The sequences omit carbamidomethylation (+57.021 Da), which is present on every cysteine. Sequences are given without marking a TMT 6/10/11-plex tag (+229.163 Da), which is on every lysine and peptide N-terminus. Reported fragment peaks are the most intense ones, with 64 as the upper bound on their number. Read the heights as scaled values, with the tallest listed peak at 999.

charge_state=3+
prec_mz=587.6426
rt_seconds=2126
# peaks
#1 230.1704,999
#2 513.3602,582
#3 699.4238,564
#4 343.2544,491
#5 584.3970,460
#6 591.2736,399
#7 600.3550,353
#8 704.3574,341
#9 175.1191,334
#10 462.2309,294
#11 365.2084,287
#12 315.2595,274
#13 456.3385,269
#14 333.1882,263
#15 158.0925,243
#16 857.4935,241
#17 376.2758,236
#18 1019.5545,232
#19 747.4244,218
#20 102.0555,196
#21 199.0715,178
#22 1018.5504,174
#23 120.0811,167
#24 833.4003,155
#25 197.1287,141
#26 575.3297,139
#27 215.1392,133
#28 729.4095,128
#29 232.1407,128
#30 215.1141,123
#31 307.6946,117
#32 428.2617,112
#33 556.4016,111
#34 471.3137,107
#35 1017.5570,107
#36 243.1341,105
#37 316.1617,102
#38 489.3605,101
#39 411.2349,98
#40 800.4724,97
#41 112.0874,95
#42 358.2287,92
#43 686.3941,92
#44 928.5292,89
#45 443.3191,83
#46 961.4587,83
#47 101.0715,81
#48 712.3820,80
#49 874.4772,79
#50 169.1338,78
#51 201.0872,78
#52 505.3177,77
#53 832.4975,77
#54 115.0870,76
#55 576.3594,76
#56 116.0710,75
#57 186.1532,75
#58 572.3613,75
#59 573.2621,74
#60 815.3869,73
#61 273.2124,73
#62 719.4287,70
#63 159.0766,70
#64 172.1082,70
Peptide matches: {"ILGADTGAELEETGR": "confident, 99%"}
Modifications: only the fixed ones; Chemical formula: C71[13C]4H126N19[15N]O28; Monoisotopic mass: 1759.9155 Da; Precursor error: -5.4 ppm; Share of listed intensity explained: 64%; Backbone bonds with an ion: 14 of 14; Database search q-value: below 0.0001; From protein: ATP synthase subunit alpha (atp5fa1, Q08BA1); Species: Danio rerio; Order not fixed by the main ion series: none
Annotation:
102.0555 → immonium E
112.0874 → immonium R-NH3
158.0925 → y1-NH3
159.0766 → TG internal
175.1191 → y1
201.0872 → AE internal
215.1141 → y2-NH3
215.1392 → EL-CO internal
230.1704 → tag ion
232.1407 → y2
243.1341 → EL internal
315.2595 → a1
316.1617 → y3-NH3
333.1882 → y3
343.2544 → b1
456.3385 → b2
462.2309 → y4
513.3602 → b3
556.4016 → a4
573.2621 → y5-H2O
584.3970 → b4
591.2736 → y5
699.4238 → b5
704.3574 → y6
800.4724 → b6
815.3869 → y7-H2O
833.4003 → y7
857.4935 → b7
928.5292 → b8
961.4587 → y9

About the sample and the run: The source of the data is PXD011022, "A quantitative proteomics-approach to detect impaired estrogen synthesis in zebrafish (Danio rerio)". The specimen is from Danio rerio. Experimental condition: material: testis; time: 21 days exposure. Cleavage enzyme: trypsin. What were the spectra measured on? Q Exactive.